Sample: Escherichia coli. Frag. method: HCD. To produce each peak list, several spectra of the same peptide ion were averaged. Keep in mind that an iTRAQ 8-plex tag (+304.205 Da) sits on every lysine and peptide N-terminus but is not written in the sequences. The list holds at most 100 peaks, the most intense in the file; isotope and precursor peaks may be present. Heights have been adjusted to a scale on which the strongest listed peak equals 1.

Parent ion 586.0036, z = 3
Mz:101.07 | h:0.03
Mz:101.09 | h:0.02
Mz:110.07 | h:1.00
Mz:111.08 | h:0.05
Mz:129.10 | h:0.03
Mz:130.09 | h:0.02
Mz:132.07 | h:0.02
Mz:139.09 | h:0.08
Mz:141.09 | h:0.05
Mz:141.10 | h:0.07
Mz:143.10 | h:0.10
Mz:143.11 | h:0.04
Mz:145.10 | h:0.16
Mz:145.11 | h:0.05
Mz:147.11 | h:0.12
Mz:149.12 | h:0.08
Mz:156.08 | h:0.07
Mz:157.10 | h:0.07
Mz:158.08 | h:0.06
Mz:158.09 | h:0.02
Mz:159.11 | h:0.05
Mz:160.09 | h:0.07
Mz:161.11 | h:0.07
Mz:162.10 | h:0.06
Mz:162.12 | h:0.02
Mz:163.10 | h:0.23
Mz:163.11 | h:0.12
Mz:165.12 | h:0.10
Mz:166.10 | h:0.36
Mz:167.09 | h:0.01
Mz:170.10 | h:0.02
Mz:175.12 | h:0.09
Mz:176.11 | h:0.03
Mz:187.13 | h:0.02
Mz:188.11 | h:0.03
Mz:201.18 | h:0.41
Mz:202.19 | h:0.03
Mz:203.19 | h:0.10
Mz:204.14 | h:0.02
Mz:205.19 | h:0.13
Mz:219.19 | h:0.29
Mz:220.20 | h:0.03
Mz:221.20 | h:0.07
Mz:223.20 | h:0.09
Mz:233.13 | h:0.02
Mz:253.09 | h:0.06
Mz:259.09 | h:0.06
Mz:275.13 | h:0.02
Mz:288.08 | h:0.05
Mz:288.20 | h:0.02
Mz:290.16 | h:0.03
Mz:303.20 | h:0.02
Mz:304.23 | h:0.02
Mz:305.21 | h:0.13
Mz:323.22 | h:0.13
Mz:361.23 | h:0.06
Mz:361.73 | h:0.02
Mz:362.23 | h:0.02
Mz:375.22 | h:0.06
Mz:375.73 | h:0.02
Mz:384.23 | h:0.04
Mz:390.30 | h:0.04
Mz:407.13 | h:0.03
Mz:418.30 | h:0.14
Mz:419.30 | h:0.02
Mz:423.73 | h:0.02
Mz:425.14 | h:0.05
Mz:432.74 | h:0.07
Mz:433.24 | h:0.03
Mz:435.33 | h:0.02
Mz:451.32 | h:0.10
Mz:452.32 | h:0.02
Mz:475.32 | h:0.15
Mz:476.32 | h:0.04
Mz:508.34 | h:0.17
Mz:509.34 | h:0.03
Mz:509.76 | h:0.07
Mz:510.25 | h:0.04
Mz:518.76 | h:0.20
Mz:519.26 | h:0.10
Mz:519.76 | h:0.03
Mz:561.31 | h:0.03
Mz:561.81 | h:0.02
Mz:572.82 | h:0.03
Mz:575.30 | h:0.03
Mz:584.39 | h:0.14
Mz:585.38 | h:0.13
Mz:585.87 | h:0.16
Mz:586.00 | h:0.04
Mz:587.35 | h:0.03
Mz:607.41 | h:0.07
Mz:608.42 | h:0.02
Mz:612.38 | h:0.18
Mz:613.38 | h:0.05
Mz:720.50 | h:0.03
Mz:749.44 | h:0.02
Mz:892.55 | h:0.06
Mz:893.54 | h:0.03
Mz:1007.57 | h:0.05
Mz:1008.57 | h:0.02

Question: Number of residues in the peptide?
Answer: Number of residues: 11.

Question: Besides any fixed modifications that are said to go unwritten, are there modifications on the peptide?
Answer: Yes, this peptide has deamidation on N5.

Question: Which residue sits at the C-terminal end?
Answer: The residue is lysine (K).

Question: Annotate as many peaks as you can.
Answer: y1 +K (451.32), y2 +G (508.34), y3 +V (607.41), y4 +I (720.50), y6 +GD (892.55), y7 +N(+0.98) (1007.57), y8^2+ +H (572.82), b1 +I (418.30), b2 +G (475.32), b3 +H (612.38), b4 +H (749.44), b4^2+ (375.22), b5^2+ +N(+0.98) (432.74), b7^2+ +GD (518.76), b8^2+ +I (575.30), b5-H2O^2+ (423.73), b7-H2O^2+ (509.76), a1 (390.30), a3 (584.39), prec^3+ (586.00), int. N(+0.98)GD (288.08), int. HN(+0.98)GD (425.14), imm. H (110.07), cleaved tag (305.21), imm. H 13C (111.08), b4^2+ 13C (375.73), b1 13C (419.30), b5^2+ 13C (433.24), y1 13C (452.32), b2 13C (476.32), y2 13C (509.34), b7-H2O^2+ 13C (510.25), b7^2+ 13C (519.26), b7^2+ 13C2 (519.76), y3 13C (608.42), b3 13C (613.38), y6 13C (893.54), y7 13C (1008.57)

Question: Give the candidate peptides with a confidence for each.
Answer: IGHHN(+0.98)GDIVGK (0.99)